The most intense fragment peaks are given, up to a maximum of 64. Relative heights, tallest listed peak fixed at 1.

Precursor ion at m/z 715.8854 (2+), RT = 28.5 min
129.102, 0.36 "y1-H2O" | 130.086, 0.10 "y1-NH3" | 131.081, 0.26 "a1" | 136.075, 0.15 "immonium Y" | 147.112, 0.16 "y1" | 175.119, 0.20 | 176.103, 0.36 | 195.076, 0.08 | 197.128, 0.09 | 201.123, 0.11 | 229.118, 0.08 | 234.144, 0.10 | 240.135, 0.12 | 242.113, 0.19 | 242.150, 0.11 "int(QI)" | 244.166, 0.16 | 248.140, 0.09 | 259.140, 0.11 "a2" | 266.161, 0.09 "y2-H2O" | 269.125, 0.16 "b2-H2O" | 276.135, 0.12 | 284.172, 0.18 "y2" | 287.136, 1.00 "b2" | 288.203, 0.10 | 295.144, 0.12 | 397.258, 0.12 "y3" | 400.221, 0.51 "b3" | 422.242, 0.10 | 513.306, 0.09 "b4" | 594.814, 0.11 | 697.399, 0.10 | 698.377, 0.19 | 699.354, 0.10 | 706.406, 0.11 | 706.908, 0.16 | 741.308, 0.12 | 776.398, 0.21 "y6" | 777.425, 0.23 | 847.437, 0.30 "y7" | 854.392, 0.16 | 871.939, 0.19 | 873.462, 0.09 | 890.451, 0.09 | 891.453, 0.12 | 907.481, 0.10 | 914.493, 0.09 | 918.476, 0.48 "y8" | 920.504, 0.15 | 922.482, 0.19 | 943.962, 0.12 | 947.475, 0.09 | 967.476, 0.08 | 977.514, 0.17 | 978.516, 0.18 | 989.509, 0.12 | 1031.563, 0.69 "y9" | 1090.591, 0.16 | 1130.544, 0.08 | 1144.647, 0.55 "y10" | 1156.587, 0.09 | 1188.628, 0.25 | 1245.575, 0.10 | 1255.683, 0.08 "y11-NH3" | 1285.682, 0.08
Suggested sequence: (cam)-TQILAASYELHK
Chance of being right: 0.75

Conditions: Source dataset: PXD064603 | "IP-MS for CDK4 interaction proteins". In terms of species, the sample is from Homo sapiens. Flag immunoprecipitation-mass spectrometry was used to find proteins that interact with CDK4, seeking deubiquitinases that control CDK4 stability. HEK-293T cells were transfected with Flag-tagged CDK4 or an empty Flag vector and the anti-Flag pull-downs were compared. Sample conditions: strain: HEK-293T; material: cells; genotype: Flag-CDK4 overexpression; treatment: anti-Flag immunoprecipitation; time: 48 h after transfection; extract: Flag M2-agarose pull-down, SDS-PAGE. Proteolysis was carried out with trypsin. Spectra were recorded on Orbitrap Fusion Lumos using HCD fragmentation.